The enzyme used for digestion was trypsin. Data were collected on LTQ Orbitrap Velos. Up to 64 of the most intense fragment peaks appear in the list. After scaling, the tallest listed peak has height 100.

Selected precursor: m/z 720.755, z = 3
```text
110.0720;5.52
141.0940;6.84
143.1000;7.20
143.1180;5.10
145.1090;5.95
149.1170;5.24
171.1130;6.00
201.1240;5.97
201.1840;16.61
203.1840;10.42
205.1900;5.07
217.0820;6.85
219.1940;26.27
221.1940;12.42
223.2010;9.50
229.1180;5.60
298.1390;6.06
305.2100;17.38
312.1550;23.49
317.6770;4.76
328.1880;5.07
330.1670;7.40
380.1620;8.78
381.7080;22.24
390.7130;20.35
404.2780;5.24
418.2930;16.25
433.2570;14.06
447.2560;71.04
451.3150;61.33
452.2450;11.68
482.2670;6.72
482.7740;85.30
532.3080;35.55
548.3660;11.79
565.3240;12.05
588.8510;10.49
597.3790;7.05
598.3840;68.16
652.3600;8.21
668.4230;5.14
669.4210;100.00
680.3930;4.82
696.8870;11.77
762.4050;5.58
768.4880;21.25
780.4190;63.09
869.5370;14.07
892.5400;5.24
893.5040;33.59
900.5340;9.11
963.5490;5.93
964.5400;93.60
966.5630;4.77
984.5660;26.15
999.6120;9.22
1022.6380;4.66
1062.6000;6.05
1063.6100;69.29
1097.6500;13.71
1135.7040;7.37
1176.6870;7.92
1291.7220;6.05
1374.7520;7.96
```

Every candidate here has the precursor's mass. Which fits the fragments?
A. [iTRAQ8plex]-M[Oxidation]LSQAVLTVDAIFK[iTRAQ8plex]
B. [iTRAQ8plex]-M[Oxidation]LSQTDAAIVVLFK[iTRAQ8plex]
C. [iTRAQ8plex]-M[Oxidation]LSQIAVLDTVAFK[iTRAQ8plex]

C

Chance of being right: 99%
Labelled peaks: AV-CO internal (143.1180), AV internal (171.1130), LS internal (201.1240), DT internal (217.0820), LD internal (229.1180), cleaved tag (305.2100), LDT-H2O internal (312.1550), VLD internal (328.1880), LDT internal (330.1670), y_1 (451.3150), b_1 (452.2450), b_2 (565.3240), y_2 (598.3840), b_3 (652.3600), y_3 (669.4210), b_4-H2O (762.4050), y_4 (768.4880), b_4 (780.4190), y_5 (869.5370), b_5 (893.5040), b_6 (964.5400), y_6-H2O (966.5630), y_6 (984.5660), b_7-CH4SO (999.6120), b_7 (1063.6100), y_7 (1097.6500), b_8 (1176.6870), b_9 (1291.7220), b_10-H2O (1374.7520)